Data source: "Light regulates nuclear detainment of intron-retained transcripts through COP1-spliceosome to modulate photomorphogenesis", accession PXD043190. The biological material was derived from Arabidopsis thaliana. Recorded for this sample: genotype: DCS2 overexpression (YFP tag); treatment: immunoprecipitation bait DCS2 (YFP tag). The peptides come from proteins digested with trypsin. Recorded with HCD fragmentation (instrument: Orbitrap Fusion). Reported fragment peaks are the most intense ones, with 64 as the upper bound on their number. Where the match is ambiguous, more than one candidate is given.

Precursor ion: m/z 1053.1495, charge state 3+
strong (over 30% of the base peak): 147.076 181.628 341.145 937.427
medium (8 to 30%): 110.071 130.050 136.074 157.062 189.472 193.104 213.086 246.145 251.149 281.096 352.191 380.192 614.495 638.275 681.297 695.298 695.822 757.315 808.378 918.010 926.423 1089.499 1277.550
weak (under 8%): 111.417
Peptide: IHEEEGIEPDQLMGDVLYYGDNHSAVVQ
Posterior probability: 0.90
Mods: none; Calculated mass: 3156.4346 Da; Backbone bonds with an ion: 12 of 27; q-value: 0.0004; Residues the ladder does not order: I1-H2, P9-Q11, M13-Y18, G20-V26
Labelled peaks: [(110.071, "Imm-H"), (130.050, "y1-NH3"), (136.074, "Imm-Y"), (147.076, "y1"), (213.086, "internal PD"), (246.145, "y2"), (251.149, "b2"), (341.145, "internal PDQ"), (352.191, "a3"), (380.192, "b3"), (638.275, "b5"), (695.298, "b6"), (695.822, "b12^2"), (808.378, "b7"), (926.423, "y9"), (937.427, "b8"), (1089.499, "y10"), (1277.550, "b11")]